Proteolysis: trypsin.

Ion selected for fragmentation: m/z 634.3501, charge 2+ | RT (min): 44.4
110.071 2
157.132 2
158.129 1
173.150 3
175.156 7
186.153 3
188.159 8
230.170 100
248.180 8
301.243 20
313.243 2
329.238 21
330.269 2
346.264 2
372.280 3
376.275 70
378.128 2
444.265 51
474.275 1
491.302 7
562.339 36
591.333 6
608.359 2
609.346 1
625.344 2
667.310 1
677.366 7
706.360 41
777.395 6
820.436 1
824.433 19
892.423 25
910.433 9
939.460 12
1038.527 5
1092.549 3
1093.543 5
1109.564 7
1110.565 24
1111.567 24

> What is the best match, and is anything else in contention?
(tmt)-VDFDADK(tmt)
Posterior probability: 0.99
Competing matches: n/a

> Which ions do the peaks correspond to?
376.28: y1, 491.30: y2, 562.34: y3, 677.37: y4, 824.43: y5, 939.46: y6, 329.24: b1, 444.27: b2, 591.33: b3, 706.36: b4, 777.40: b5, 892.42: b6, 474.28: y2-17, 301.24: a1, 625.34: precursor-18^2+, 378.13: int(DFD), 230.17: cleaved tag

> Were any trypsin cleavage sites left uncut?
Missed sites: 0.

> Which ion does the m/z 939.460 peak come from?
The peak at m/z 939.460 is the ion y6, which here means the last 6 residues (DFDADK), charge 1+.

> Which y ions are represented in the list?
y1, y2, y3, y4, y5 and y6.